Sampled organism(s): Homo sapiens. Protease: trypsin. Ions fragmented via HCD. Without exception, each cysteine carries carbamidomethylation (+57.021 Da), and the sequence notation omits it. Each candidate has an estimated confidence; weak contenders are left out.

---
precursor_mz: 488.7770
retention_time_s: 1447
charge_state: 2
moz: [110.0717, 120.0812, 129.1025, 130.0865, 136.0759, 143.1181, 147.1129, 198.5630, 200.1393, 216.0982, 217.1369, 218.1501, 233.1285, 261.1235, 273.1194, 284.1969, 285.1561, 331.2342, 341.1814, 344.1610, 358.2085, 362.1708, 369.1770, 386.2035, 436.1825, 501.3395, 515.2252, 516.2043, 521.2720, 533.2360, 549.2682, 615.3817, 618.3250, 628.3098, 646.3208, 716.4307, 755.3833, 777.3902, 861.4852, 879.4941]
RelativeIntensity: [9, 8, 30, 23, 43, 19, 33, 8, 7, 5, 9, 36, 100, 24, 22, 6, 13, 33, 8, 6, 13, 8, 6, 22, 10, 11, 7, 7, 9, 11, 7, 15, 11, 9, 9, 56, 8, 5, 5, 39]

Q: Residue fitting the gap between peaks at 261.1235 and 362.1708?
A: Spacing 101.0473 -> threonine (T), residue mass 101.0477.

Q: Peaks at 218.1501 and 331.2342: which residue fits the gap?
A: The separation is 113.0841, consistent with leucine or isoleucine (L/I) at residue mass 113.0841.

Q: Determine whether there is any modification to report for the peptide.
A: Negative.

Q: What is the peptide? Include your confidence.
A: PYTNGIIAK
Match probability: 99%

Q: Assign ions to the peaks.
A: 129.1025 is y1-H2O, 130.0865 is y1-NH3, 136.0759 is Imm-Y, 147.1129 is y1, 200.1393 is y2-H2O, 216.0982 is TN internal, 218.1501 is y2, 233.1285 is a2, 261.1235 is b2, 273.1194 is TNG internal, 284.1969 is GII internal, 285.1561 is NGI internal, 331.2342 is y3, 344.1610 is b3-H2O, 362.1708 is b3, 386.2035 is TNGI internal, 436.1825 is YTNG internal, 501.3395 is y5, 515.2252 is b5-H2O, 516.2043 is b5-NH3, 533.2360 is b5, 615.3817 is y6, 618.3250 is a6, 628.3098 is b6-H2O, 646.3208 is b6, 716.4307 is y7, 861.4852 is y8-H2O, 879.4941 is y8

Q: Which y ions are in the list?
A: y1, y2, y3, y5, y6, y7 and y8.

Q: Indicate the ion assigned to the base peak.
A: m/z: 233.1285 | Ion: a2 | Description: the first 2 residues (PY), charge 1+, minus CO

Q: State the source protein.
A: Glycerol-3-phosphate acyltransferase 4 (GPAT4, Q86UL3), residues 75 to 83.